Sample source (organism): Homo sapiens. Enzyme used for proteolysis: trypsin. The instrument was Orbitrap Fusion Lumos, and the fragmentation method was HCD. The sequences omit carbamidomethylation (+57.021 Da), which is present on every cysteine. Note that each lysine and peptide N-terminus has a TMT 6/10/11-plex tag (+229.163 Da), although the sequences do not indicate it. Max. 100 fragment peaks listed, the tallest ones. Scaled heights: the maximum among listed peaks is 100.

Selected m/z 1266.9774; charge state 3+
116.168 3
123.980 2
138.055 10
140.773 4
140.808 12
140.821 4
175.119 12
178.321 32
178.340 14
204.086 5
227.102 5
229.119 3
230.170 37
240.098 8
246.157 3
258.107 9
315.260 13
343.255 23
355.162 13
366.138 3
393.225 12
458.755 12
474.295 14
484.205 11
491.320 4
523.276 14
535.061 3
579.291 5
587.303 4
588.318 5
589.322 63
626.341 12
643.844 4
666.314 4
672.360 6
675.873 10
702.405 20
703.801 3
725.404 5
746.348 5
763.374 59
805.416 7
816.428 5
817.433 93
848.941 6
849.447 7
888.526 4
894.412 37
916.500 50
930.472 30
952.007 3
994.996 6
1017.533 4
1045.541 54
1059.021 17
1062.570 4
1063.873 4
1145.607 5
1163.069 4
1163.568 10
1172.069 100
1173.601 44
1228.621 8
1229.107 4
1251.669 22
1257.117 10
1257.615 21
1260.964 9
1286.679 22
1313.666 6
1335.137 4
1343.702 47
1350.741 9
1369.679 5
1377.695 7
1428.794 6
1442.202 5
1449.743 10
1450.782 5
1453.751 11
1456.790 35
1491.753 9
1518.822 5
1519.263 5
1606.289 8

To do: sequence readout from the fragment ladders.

Converting the precursor at m/z 1266.9774 (3+) to neutral mass gives 3797.910 Da.

The y ladder begins at 19.018 (water plus a proton) and is read from the C-terminus:
y1 175.119: +156.101 = R
y2 246.157: +71.038 = A
y3 393.225: +147.068 = F
y 579.291: +186.066 = a gap that could be W, or A + D, or E + G
y 666.314: +87.023 = S
y 763.374: +97.060 = P
y 894.412: +131.038 = M
y 1251.669: +357.257 = K(+229.16)
y 1350.741: +99.072 = V
Subtracting the last y ion from MH+: 2448.18 = an unread stretch

b ladder, read from the N-terminal end, beginning with a proton (1.007):
b1 343.255: +342.248 = L/I with the terminal +229.16
b2 474.295: +131.040 = M
b3 589.322: +115.027 = D
b4 702.405: +113.083 = L/I
b5 817.433: +115.028 = D
b6 916.500: +99.067 = V
b7 1045.541: +129.041 = E
b8 1173.601: +128.060 = Q
b9 1286.679: +113.078 = L/I
b10 1343.702: +57.023 = G
b11 1456.790: +113.088 = L/I

The complement of y 1350.741 lies 992.39 from b 1456.790: an unread stretch

That gives LMDLDVEQLGL(992.39 Da)VKMPS(186.066 Da)FAR; these steps do not settle the rest. Leu and Ile weigh the same, so both are written L.

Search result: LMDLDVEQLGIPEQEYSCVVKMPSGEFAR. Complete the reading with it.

992.39 = PEQEYSC(+57.02)V (calculated 992.391)
186.066 = GE (calculated 186.064)
Total: 3797.908 Da calculated, 3797.910 Da from the precursor.

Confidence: 0.99
Peak annotations: 175.12 = y1, 227.10 = internal PE, 229.12 = internal DL, 230.17 = intact tag, 240.10 = internal EQ-H2O, 246.16 = y2, 258.11 = internal EQ, 315.26 = a1, 343.26 = b1, 355.16 = internal PEQ, 393.23 = y3, 474.30 = b2, 484.21 = internal PEQE, 579.29 = y5, 589.32 = b3, 626.34 = y9²⁺, 666.31 = y6, 675.87 = y10²⁺, 702.41 = b4, 725.40 = y11²⁺, 746.35 = y7-NH3, 763.37 = y7, 805.42 = y12²⁺, 817.43 = b5, 848.94 = y13²⁺, 849.45 = y13²⁺ M+1, 894.41 = y8, 916.50 = b6, 930.47 = y14²⁺, 995.00 = y15²⁺, 1045.54 = b7, 1059.02 = y16²⁺, 1145.61 = a8, 1163.07 = y18-H2O²⁺, 1163.57 = y18-NH3²⁺, 1172.07 = y18²⁺, 1173.60 = b8, 1228.62 = y19²⁺, 1251.67 = y9, 1257.12 = y20²⁺, 1257.62 = y20²⁺ M+1, 1260.96 = precursor-H2O³⁺, 1286.68 = b9, 1313.67 = y21²⁺, 1343.70 = b10, 1350.74 = y10, 1377.70 = y22²⁺, 1428.79 = a11, 1442.20 = y23²⁺, 1456.79 = b11, 1491.75 = y24²⁺